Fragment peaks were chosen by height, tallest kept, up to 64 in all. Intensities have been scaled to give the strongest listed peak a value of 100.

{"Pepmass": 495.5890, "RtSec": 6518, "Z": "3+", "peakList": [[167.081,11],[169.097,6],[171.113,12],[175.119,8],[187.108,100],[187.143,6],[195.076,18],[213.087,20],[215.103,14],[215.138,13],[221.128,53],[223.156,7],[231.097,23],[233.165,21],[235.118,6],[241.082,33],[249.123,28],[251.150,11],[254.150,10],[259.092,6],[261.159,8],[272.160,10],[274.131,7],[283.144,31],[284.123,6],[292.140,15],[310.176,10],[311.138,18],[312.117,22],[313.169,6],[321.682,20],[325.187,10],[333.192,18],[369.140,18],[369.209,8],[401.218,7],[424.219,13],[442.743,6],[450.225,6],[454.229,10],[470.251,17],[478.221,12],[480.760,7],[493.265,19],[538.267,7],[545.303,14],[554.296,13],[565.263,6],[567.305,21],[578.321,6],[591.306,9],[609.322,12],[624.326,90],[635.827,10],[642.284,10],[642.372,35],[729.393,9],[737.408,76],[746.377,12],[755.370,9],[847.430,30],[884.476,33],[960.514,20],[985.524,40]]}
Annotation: {"333.192": "y2 +WK", "470.251": "y3 +H", "567.305": "y4 +P", "624.326": "y5 +G", "737.408": "y6 +I", "369.209": "y6^2", "884.476": "y7 +F", "442.743": "y7^2", "985.524": "y8 +T", "493.265": "y8^2", "578.321": "y10^2 +GI", "259.092": "b2 +EE", "241.082": "b2-18", "312.117": "b3-18", "369.140": "b4-18", "231.097": "a2", "254.150": "internal GIT-18", "272.160": "internal GIT", "292.140": "internal GPH", "478.221": "internal GPHW"}
Plausible peptides:
- EEAGITFIGPHWK, probability 99%
Modifications: none | Molecular formula: C70H101N17O19 | Error: -0.5 ppm | Intensity explained: 41% | Bonds covered: 9 of 12 | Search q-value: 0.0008 | Source protein: Pyruvate carboxylase n-terminal domain (pycB, O67483) | Protein positions: 95-107 | Organism: Aquifex aeolicus | Measured neutral mass: 1483.745 Da

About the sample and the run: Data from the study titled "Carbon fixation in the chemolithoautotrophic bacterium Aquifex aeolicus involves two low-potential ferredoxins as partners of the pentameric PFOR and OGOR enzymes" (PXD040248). Sampled organism(s): Aquifex aeolicus. Sample conditions: strain: VF5; material: cells; medium: SME mineral medium with thiosulfate under H2/CO2; time: late exponential phase; extract: total protein extract (5% SDS), S-Trap digestion. Digestion: trypsin. Peptides were fragmented with HCD and the spectra were recorded on Q Exactive.